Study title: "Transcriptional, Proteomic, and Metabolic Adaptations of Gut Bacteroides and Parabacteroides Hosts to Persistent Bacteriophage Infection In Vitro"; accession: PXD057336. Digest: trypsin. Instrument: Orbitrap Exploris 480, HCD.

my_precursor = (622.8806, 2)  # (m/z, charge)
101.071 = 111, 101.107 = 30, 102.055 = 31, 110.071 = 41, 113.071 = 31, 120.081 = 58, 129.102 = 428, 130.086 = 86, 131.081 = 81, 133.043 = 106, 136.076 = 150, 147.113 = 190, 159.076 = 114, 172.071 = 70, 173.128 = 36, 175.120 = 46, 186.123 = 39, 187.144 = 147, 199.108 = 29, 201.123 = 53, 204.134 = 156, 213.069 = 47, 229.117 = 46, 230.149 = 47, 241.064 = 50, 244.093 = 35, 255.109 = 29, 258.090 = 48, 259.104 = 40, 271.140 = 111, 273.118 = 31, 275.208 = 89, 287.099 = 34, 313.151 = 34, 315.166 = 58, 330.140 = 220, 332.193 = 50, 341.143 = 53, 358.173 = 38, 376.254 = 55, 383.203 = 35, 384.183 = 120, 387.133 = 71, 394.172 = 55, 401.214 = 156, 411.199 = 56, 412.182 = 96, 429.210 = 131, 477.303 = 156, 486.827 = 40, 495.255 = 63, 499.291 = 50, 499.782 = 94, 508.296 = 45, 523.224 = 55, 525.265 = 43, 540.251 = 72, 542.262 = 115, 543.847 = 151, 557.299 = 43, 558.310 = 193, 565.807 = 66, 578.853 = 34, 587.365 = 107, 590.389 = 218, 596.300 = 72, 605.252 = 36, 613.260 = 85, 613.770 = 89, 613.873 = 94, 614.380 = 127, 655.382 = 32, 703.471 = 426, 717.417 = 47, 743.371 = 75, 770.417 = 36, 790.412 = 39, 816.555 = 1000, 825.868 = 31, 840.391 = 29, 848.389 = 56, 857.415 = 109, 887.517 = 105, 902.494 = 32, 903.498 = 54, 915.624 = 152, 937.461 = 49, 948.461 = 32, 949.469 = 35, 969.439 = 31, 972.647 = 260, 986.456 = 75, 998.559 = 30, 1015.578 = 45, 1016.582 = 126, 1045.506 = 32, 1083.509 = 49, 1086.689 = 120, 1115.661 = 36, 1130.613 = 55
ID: ASNGVIIITTKK
P(correct): 75%
Could also be: ASNGVILITTKK, 25%
The I/L forms fit the peaks equally well.
Annotated peaks for the first candidate: y1 +K (147.113), y2 +K (275.208), y3 +T (376.254), y4 +T (477.303), y5 +I (590.389), y6 +I (703.471), y7 +I (816.555), y8 +V (915.624), y9 +G (972.647), y9^2 (486.827), y10 +N (1086.689), y10^2 (543.847), y11^2 +S (587.365), b2 +AS (159.076), b3 +N (273.118), b4 +G (330.140), b5 +V (429.210), b7 +II (655.382), y1-H2O (129.102), y1-NH3 (130.086), y11-NH3^2 (578.853), b3-H2O (255.109), b5-H2O (411.199), b5-NH3 (412.182), b6-NH3 (525.265), a2 (131.081), a5 (401.214), parent-H2O^2 (613.873), internal NG (172.071), internal TK (230.149), internal SNG (259.104), internal NGV (271.140), internal SNGV (358.173), imm(K) (101.107), parent-H2O^2 13C (614.380)
Likely interfering peptide: C[Carbamidomethyl]PENFTYQGK, 2+, precursor 622.27. Ions: y2 (204.134), b2 (258.090), y3 (332.193), b3 (387.133), y4 (495.255), y5 (596.300), y6 (743.371), y7 (857.415), y8 (986.456), y9 (1083.509)